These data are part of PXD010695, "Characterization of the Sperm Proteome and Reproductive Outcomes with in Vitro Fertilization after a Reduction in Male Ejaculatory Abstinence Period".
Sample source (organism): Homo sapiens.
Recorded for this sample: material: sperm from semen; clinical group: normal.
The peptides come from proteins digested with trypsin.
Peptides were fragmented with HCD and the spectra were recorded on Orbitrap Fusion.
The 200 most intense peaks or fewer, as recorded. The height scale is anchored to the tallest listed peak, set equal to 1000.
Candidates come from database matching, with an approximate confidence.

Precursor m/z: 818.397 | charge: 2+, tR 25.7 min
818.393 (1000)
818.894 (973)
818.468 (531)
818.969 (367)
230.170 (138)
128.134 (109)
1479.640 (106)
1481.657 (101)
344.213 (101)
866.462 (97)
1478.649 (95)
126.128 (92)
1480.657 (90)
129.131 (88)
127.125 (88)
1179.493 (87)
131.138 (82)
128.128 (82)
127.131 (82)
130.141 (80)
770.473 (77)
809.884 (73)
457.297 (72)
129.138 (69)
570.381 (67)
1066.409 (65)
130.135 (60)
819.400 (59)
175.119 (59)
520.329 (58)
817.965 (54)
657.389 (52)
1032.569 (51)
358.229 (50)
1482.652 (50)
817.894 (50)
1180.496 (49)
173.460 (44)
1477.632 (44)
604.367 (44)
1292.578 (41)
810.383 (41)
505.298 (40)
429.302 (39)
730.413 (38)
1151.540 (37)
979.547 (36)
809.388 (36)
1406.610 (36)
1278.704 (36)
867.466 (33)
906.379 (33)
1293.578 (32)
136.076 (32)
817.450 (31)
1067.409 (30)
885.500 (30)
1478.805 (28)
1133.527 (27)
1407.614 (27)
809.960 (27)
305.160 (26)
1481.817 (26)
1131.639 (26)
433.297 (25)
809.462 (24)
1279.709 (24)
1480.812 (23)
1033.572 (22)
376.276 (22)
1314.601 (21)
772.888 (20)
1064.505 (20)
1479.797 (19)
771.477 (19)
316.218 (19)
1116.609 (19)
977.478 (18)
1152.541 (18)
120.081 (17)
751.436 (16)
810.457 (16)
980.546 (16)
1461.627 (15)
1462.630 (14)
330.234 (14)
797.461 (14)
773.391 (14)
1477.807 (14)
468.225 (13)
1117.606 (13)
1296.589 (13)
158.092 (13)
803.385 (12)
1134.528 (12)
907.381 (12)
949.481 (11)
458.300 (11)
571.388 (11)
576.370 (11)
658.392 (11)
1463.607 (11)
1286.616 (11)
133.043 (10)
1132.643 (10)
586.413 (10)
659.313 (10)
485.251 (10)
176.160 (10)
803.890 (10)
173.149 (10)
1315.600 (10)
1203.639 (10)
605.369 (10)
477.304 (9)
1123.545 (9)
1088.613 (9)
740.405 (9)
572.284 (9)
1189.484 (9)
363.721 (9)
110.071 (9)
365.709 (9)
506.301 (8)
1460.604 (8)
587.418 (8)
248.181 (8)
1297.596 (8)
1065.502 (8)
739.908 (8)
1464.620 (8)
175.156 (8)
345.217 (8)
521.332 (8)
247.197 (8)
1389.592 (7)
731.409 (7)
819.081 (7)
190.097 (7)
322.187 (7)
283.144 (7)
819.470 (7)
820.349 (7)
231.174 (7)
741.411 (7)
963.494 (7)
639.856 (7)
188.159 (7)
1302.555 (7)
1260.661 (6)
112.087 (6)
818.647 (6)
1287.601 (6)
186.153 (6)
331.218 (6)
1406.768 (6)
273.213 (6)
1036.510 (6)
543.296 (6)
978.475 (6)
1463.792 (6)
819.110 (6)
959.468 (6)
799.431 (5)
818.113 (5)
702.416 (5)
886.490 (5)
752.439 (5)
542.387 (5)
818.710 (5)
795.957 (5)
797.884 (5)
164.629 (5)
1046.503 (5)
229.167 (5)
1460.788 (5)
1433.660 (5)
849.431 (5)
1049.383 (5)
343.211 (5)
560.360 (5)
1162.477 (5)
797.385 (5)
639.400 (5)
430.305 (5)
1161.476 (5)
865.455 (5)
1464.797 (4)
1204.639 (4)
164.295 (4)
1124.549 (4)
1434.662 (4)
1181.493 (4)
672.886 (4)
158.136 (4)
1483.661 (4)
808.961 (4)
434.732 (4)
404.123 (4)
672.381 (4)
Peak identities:
- y1+ +R, 175.119
- y2+ +F, 322.187
- y3+ +Y, 485.251
- y4+ +S, 572.284
- y5+ +S, 659.313
- y7+ +SC(cam), 906.379
- y8+ +C(cam), 1066.409
- y9+ +L, 1179.493
- y10+ +I, 1292.578
- b1+ +(tmt)-N, 344.213
- b2+ +I, 457.297
- b3+ +L, 570.381
- b4+ +C(cam), 730.413
- b6+ +SC(cam), 977.478
- b7+ +S, 1064.505
- b8+ +S, 1151.540
- b9+ +Y, 1314.601
- y1-NH3+, 158.092
- y2-NH3+, 305.160
- y3-NH3+, 468.225
- y8-NH3+, 1049.383
- y9-H2O+, 1161.476
- b5-H2O+, 799.431
- b6-H2O+, 959.468
- b7-H2O+, 1046.503
- b8-H2O+, 1133.527
- b9-H2O+, 1296.589
- a1+, 316.218
- a2+, 429.302
- a3+, 542.387
- a4+, 702.416
- a6+, 949.481
- a7+, 1036.510
- a8+, 1123.545
- a9+, 1286.616
- precursor-H2O++, 809.388
- precursor-NH3++, 809.884
- precursor++, 818.393
- imm R-NH3, 112.087
- imm F, 120.081
- imm C(cam), 133.043
- imm Y, 136.076
- whole tag, 230.170
- tag reporter, 126.128
- tag reporter, 127.125
- tag reporter, 127.131
- tag reporter, 128.128
- tag reporter, 128.134
- tag reporter, 129.131
- tag reporter, 129.138
- tag reporter, 130.135
- tag reporter, 130.141
- tag reporter, 131.138
- whole tag iso1, 231.174
- b1+ iso1, 345.217
- a2+ iso1, 430.305
- b2+ iso1, 458.300
- b3+ iso1, 571.388
- precursor-NH3++ iso1, 810.383
- y7+ iso1, 907.381
- b6+ iso1, 978.475
- b7+ iso1, 1065.502
- y8+ iso1, 1067.409
- a8+ iso1, 1124.549
- b8-H2O+ iso1, 1134.528
- b8+ iso1, 1152.541
- y9-H2O+ iso1, 1162.477
- y9+ iso1, 1180.496
- y9+ iso2, 1181.493
- y10+ iso1, 1293.578
- b9-H2O+ iso1, 1297.596
- b9+ iso1, 1315.600
Potential peptides:
1. (tmt)-NILC(cam)SC(cam)SSYFR (99%)
Modified residues: a TMT 6/10/11-plex tag on the N-terminus, carbamidomethylation on C4 and carbamidomethylation on C6 | Matched intensity: 44% | Bonds covered: 9 of 10 | Protein's organism: Homo sapiens | Precursor neutral mass: 1634.779 Da